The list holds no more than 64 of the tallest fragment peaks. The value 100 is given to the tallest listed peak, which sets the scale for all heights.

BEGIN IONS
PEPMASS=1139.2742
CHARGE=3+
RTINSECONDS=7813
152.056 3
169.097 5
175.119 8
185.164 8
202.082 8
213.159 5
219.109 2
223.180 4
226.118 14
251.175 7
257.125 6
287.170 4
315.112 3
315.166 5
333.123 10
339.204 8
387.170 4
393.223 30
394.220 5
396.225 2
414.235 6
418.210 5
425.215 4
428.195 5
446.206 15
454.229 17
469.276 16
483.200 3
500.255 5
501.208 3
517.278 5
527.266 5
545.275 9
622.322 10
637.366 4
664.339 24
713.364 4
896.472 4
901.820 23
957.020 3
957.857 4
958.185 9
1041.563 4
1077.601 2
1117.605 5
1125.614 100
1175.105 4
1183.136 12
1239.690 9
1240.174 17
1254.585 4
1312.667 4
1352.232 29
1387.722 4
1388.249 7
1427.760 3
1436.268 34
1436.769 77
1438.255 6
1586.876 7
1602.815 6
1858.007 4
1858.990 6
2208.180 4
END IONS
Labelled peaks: y21++ at 1125.614, y27++ isotope at 1436.769, y27++ at 1436.268, y3 at 393.223, y25++ at 1352.232, y6 at 664.339, int. PQLD at 454.229, int. PQ at 226.118, y22++ at 1183.136, int. SGGM at 333.123, int. PAPQLD at 622.322, b6 at 545.275, a2 at 185.164, b4-H2O at 339.204, y1 at 175.119, int. SGG at 202.082, b5 at 414.235, b2 at 213.159, int. PA at 169.097, a6 at 517.278, b6-H2O at 527.266, y19++ at 1041.563, y12-NH3 at 1312.667, b8 at 713.364, y27-NH3++ at 1427.760, b5-H2O at 396.225
Candidates, best first:
1. LVSGGMPAPQLDPAGLELVQLPPLRSDGVDFAR	90%
Formula: C152H247N41O46S
Calculated monoisotopic mass: 3414.7970 Da
Error: +1.1 ppm
Share of listed intensity explained: 66%
Bond coverage: 10 of 32
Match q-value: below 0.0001
Neutral mass: 3414.801 Da

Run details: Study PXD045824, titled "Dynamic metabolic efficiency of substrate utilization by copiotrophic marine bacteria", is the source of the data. The study's record names Alteromonas macleodii and Ruegeria pomeroyi DSS-3. Sample details: strain: DSS-3; material: cells; medium: glucose + acetate. The peptides result from digestion with trypsin. Instrument of acquisition: Orbitrap Fusion.